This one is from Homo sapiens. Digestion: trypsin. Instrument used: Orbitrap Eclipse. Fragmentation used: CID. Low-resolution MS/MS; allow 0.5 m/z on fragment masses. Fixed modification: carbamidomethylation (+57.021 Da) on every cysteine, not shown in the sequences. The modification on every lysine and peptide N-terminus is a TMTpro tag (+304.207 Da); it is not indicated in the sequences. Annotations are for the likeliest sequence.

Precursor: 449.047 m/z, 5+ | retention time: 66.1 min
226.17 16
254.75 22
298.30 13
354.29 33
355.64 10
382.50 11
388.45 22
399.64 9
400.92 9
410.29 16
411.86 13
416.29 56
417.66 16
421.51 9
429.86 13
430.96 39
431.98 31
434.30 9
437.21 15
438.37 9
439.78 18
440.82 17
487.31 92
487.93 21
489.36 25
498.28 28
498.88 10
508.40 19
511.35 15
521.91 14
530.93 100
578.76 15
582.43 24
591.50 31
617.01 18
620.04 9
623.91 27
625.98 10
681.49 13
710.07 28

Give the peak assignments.
b7++ 530.93 | b6++ 487.31 | b5++ 430.96 | y8++ 591.50 | y7++ 498.28 | b10++ 710.07 | b8++ 623.91 | y2 508.40 | y3++ 298.30 | b9++ 681.49 | y1-NH3 434.30

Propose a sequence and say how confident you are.
NRPTSISWDGLDSGK
ID confidence: firm

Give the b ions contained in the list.
b5, b6, b7, b8, b9 and b10.

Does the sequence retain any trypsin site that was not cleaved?
No site was missed.